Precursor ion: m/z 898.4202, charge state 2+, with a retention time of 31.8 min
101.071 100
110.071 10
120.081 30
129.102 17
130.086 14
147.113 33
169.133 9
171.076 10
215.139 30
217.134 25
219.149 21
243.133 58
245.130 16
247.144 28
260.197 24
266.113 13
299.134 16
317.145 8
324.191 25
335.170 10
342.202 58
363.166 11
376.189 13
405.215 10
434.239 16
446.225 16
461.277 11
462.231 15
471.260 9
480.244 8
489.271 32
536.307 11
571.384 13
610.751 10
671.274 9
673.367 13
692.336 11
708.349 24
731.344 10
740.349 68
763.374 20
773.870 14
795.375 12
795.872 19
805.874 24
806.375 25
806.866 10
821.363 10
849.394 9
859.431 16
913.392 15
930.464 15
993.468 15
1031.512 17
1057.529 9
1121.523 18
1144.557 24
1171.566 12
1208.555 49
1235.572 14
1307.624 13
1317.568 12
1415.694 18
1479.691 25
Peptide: TSQPFGM[Oxidation]TAGEHFELK
Est. probability: 0.99
Close rivals: none in contention
Backbone bonds with an ion: 9 of 15; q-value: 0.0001
Annotated peaks: 147.11 (y1), 260.20 (y2), 536.31 (y4), 673.37 (y5), 859.43 (y7), 930.46 (y8), 1031.51 (y9), 1235.57 (y11), 1479.69 (y13), 740.35 (y13^2), 317.15 (b3), 129.10 (y1-H2O), 130.09 (y1-NH3), 1171.57 (y11-CH4SO), 1415.69 (y13-CH4SO), 708.35 (y13-CH4SO^2), 731.34 (y13-H2O^2), 795.38 (y14-H2O^2), 795.87 (y14-NH3^2), 171.08 (b2-H2O), 299.13 (b3-H2O), 101.07 (immonium Q), 110.07 (immonium H), 120.08 (immonium F)

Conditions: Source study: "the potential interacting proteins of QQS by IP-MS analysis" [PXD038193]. Species: Arabidopsis thaliana. Sample conditions: material: anthers; time: flower stage 12-15; genotype: QQS overexpression (35S:QQS-GFP); extract: anti-GFP immunoprecipitation. enzyme=trypsin. Spectra were recorded on LTQ using HCD fragmentation.